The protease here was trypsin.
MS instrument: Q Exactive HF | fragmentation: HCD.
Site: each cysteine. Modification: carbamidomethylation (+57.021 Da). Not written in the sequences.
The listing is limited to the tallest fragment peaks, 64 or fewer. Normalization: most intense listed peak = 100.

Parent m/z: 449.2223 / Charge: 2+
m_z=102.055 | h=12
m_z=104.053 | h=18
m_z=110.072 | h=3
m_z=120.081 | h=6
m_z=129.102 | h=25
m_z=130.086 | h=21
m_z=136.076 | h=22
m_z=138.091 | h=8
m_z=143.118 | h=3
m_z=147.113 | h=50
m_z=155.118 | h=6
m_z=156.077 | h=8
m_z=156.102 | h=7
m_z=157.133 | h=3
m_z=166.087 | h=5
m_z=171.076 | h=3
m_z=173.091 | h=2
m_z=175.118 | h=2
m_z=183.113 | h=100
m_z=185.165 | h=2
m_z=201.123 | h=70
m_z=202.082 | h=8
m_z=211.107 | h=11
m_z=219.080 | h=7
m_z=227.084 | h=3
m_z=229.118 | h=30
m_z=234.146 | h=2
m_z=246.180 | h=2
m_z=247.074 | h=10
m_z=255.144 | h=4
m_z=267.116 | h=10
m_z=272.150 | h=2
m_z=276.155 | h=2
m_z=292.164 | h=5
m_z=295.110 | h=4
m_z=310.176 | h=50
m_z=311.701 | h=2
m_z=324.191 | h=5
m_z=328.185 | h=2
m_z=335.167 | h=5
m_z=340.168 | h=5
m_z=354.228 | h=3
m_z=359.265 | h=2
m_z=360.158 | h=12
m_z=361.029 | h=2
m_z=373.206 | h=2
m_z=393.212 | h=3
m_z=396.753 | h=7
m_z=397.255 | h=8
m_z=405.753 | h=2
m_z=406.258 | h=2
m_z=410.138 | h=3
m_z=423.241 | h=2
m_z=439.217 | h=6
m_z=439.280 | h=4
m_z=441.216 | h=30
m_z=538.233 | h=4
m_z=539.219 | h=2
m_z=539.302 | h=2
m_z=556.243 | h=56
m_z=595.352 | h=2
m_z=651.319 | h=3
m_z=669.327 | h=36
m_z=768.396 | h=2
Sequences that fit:
  EVLDMYK (confidence 99%)
Elemental formula: C40H64N8O13S | Monoisotopic mass: 896.4314 Da | Protein: Androglobin (ADGB, Q8N7X0) | Position in protein: 1597-1603 | Measured neutral mass: 896.430 Da | Residues the ladder does not order: none
Fragment assignments: {"147.113": "y(1)+", "310.176": "y(2)+", "441.216": "y(3)+", "556.243": "y(4)+", "669.327": "y(5)+", "335.167": "y(5)++", "768.396": "y(6)+", "229.118": "b(2)+", "129.102": "y(1)-H2O+", "130.086": "y(1)-NH3+", "292.164": "y(2)-H2O+", "538.233": "y(4)-H2O+", "539.219": "y(4)-NH3+", "651.319": "y(5)-H2O+", "211.107": "b(2)-H2O+", "324.191": "b(3)-H2O+", "439.217": "b(4)-H2O+", "102.055": "a(1)+", "201.123": "a(2)+", "219.080": "DM-CO internal", "247.074": "DM internal", "267.116": "MY-CO internal", "295.110": "MY internal", "328.185": "VLD internal", "360.158": "LDM internal", "410.138": "DMY internal", "104.053": "immonium M", "136.076": "immonium Y"}